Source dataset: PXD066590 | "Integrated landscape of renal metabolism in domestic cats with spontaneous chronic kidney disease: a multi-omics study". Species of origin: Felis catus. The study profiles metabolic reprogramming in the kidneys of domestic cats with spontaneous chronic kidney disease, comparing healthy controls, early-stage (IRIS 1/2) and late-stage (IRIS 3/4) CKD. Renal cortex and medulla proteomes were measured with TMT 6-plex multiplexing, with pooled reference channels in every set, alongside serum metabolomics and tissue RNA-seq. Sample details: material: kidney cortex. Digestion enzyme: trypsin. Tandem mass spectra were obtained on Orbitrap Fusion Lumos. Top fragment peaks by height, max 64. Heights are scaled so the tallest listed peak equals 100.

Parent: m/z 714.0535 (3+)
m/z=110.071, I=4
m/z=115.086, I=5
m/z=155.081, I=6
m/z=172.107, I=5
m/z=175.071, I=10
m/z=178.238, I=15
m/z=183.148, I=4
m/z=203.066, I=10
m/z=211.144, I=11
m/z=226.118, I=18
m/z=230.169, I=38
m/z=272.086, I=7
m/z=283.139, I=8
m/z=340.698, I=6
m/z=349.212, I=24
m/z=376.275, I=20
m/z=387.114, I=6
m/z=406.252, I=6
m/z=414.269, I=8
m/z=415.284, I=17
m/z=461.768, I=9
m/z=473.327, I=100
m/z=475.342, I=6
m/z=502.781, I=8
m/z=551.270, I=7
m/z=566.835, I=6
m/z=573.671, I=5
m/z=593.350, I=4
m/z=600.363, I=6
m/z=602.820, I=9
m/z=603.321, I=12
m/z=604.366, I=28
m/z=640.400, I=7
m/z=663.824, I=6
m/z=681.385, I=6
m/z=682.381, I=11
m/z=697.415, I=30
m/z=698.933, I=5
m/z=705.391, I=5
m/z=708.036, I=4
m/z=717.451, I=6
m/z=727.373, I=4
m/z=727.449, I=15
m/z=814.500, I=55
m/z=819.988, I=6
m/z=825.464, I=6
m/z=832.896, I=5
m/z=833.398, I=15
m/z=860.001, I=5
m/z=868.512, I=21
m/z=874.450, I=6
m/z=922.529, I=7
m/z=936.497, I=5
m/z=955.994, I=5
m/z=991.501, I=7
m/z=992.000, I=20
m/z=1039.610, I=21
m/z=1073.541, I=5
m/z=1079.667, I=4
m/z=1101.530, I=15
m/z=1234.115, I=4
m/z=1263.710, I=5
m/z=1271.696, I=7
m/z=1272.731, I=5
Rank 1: DSSDPGQGK[TMT6plex]PQPLMPK[TMT6plex] (confidence 0.99)
Elemental formula: C87[13C]8H156N22[15N]2O29S
Monoisotopic mass: 2139.1400 Da
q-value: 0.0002
Protein match: Ladinin 1 (LAD1, A0ABI7W7V4)
Organism: Felis catus
Precursor neutral mass: 2139.139 Da
Identified fragments: y1 376.275, y2 473.327, y3 604.366, y4 717.451, y5 814.500, y7 1039.610, y8^2 698.933, y9^2 727.449, y11^2 819.988, y12^2 868.512, b2 203.066, b9 1101.530, b9^2 551.270, b11^2 663.824, y12-NH3^2 860.001, b3-H2O 272.086, b4-H2O 387.114, a2 175.071, a9 1073.541, int PG 155.081, int PL-CO 183.148, int PL 211.144, int PQ 226.118, int PGQ 283.139, int GK[TMT6plex] 415.284, int GQGK[TMT6plex] 600.363, int PGQGK[TMT6plex] 697.415, tag ion 230.169